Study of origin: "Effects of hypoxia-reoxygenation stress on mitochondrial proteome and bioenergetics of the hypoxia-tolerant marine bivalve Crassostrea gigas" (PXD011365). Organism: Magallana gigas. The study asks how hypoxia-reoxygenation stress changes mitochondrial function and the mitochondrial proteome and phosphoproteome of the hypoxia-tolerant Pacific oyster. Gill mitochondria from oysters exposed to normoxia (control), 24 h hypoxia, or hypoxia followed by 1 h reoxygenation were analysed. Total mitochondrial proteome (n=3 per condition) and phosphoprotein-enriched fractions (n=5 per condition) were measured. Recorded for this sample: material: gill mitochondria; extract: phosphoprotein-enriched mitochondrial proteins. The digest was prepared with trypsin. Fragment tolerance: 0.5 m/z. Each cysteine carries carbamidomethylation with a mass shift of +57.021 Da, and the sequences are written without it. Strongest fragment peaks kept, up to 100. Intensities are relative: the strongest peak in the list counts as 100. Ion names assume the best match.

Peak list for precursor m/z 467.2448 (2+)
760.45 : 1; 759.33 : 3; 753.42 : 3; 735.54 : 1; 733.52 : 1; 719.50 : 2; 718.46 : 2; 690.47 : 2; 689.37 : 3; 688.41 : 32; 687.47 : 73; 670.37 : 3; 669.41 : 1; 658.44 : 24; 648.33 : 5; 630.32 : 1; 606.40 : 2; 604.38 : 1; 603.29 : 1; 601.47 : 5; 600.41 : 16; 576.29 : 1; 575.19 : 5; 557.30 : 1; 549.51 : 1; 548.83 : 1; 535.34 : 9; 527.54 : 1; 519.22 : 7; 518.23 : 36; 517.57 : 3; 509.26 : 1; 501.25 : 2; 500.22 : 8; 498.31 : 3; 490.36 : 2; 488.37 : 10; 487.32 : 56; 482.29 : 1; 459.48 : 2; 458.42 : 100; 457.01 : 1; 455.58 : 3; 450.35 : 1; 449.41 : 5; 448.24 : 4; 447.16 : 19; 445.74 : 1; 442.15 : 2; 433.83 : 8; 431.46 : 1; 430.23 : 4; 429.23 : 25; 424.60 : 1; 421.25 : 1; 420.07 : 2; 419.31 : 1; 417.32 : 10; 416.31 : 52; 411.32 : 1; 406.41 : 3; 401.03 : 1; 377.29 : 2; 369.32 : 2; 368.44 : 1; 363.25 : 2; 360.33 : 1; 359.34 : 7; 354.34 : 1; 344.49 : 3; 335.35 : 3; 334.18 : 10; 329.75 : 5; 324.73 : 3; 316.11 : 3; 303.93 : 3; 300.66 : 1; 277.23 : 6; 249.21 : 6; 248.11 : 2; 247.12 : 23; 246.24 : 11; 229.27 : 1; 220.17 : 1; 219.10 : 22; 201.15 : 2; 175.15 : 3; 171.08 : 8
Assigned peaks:
* 175.15 = y1 +R
* 246.24 = y2 +A
* 359.34 = y3 +L
* 416.31 = y4 +G
* 487.32 = y5 +A
* 600.41 = y6 +L
* 687.47 = y7 +S
* 247.12 = b2 +DM
* 334.18 = b3 +S
* 447.16 = b4 +L
* 518.23 = b5 +A
* 759.33 = b8 +GLA
* 316.11 = b3-18
* 429.23 = b4-18
* 500.22 = b5-18
* 219.10 = a2
* 458.42 = parent-18(2+)
* 360.33 = y3+i
* 417.32 = y4+i
* 430.23 = b4-18+i
* 448.24 = b4+i
* 488.37 = y5+i
* 501.25 = b5-18+i
* 519.22 = b5+i
* 601.47 = y6+i
* 760.45 = b8+i
Putative IDs: {"DMSLAGLAR": "99%"}
PTMs: none
Calculated mass: 932.4750 Da
Error: +0.1 ppm
Cleavages seen: 7 of 8
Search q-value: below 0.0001
Stretches of unproven order: D1-M2